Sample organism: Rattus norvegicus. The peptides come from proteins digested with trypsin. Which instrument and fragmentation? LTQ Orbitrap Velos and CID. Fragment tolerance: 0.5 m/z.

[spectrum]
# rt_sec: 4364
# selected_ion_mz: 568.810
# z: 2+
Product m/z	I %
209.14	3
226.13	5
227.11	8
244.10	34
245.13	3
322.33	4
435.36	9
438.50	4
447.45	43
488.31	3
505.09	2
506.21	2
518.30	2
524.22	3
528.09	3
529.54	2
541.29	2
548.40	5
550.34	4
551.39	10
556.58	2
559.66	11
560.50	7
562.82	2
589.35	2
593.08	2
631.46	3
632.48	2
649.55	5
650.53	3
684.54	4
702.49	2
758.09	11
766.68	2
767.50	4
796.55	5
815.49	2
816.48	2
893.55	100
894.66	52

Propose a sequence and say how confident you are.
1) DQPFTILFR (almost certain, 99%)

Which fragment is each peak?
y2 +FR 322.33
y3 +L 435.36
y4 +I 548.40
y5 +T 649.55
y6 +F 796.55
y7 +P 893.55
y7^2+ 447.45
b2 +DQ 244.10
b4 +PF 488.31
b5 +T 589.35
b6 +I 702.49
b7 +L 815.49
y5-H2O 631.46
b2-H2O 226.13
b2-NH3 227.11
b6-H2O 684.54
p-H2O^2+ 559.66
y7 13C 894.66

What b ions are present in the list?
b2, b4, b5, b6 and b7.

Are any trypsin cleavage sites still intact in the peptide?
Missed sites: 0.